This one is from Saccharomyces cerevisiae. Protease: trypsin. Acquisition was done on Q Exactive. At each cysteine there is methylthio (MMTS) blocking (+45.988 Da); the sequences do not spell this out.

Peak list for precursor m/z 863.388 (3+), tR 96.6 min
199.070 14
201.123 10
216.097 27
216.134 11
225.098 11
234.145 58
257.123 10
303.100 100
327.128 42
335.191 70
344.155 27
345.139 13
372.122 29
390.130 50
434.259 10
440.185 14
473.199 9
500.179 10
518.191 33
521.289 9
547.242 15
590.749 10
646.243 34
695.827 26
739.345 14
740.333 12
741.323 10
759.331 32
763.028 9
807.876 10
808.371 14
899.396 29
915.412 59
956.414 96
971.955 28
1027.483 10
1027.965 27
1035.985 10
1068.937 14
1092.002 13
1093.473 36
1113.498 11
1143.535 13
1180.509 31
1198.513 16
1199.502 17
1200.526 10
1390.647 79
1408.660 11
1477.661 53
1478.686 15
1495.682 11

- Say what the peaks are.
  201.123,int LS
216.097,int SQ
216.134,y2-H2O+
225.098,int HS
234.145,y2+
257.123,int QQ
303.100,b2+
327.128,int ESQ-H2O
335.191,y3+
344.155,int SQQ
345.139,int ESQ
372.122,b3-H2O+
390.130,b3+
434.259,y4+
440.185,int SQHS
473.199,int ESQQ
500.179,b4-H2O+
518.191,b4+
521.289,y5+
547.242,y11++
590.749,y12++
646.243,b5+
695.827,y14++
739.345,y15++
741.323,y7+
759.331,b6+
807.876,y16++
808.371,b14-NH3++
899.396,y9+
915.412,y18++
956.414,y10+
971.955,y19++
1027.483,y20-NH3++
1035.985,y20++
1068.937,b20-H2O++
1093.473,y11+
1143.535,y22++
1180.509,y12+
1198.513,b10+
1390.647,y14+
1408.660,b12+
1477.661,y15+
1495.682,b13+

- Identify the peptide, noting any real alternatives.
  (+42.01)-MESQQLSQHSPISHGSACASVTSK - secure